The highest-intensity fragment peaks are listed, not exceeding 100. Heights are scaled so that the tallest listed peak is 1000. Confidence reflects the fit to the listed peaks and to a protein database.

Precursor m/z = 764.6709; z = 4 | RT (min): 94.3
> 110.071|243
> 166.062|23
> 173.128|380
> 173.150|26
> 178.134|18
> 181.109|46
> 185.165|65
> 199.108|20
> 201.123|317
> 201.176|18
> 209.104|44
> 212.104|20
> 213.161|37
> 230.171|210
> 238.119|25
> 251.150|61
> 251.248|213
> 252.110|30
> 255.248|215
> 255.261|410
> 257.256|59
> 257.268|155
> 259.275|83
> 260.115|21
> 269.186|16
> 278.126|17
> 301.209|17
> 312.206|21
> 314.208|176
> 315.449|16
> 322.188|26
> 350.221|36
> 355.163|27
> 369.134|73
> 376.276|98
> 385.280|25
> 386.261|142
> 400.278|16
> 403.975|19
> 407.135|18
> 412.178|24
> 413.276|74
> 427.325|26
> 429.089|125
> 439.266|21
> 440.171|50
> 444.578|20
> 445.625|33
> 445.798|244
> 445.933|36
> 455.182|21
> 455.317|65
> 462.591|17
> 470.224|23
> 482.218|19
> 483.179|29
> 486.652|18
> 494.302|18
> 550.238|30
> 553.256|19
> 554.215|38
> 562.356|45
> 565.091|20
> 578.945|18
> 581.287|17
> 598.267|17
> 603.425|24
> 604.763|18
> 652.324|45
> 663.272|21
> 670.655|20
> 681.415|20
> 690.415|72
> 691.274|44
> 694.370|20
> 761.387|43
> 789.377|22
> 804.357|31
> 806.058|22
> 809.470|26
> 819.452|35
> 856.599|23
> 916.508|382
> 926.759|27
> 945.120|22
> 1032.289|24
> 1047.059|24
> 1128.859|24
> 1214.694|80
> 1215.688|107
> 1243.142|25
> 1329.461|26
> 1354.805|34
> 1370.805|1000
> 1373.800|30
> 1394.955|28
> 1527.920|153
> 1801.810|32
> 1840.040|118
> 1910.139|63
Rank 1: SIIVLHAC[Carbamidomethyl]AHNPTGVDPK[TMT6plex]PEQWK[TMT6plex]
Probability: 90%
Could also be: none in contention
Modifications: carbamidomethylation on C8, a TMT 6/10/11-plex tag on K18 and a TMT 6/10/11-plex tag on K23
Formula: C132[13C]8H221N35[15N]2O37S
Theoretical neutral mass: 3054.6479 Da
Cleavages seen: 9 of 22
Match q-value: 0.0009
Protein match: Aspartate aminotransferase (A0A3Q2FD41)
Neutral mass: 3054.654 Da
Order taken from the database: S1-I2, L5-N11, P12-K18
Marked peaks: {"110.071": "Imm-H", "173.128": "a2+", "181.109": "int. HA-CO", "185.165": "int. IV-CO", "199.108": "int. PT", "201.123": "b2+", "209.104": "int. HA", "212.104": "int. NP", "213.161": "int. IV", "230.171": "tag ion", "251.150": "int. LH", "252.110": "int. HN", "314.208": "b3+", "322.188": "int. LHA", "350.221": "int. VLH", "355.163": "int. PEQ", "369.134": "int. HAC[Carbamidomethyl]", "376.276": "y1+", "385.280": "a4+", "413.276": "b4+", "427.325": "int. PK[TMT6plex]-CO", "440.171": "int. HAC[Carbamidomethyl]A", "455.317": "int. PK[TMT6plex]", "470.224": "int. PTGVD", "482.218": "int. LHAC[Carbamidomethyl]", "483.179": "int. C[Carbamidomethyl]AHN", "562.356": "y2+", "681.415": "int. PK[TMT6plex]PE", "690.415": "y3+", "809.470": "int. PK[TMT6plex]PEQ", "819.452": "y4+", "916.508": "y5+", "1840.040": "y12+"}

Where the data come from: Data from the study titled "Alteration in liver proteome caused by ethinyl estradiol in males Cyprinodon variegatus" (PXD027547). Sample source (organism): Cyprinodon variegatus. Experimental condition: run type: fraction series; material: liver; sex: male; TMT mix: 5 ethinyl estradiol 100 ng/L pools and 5 solvent control (DMSO) pools; time: 7 days exposure. Proteins were cut into peptides with trypsin. Data were collected on LTQ Orbitrap Elite.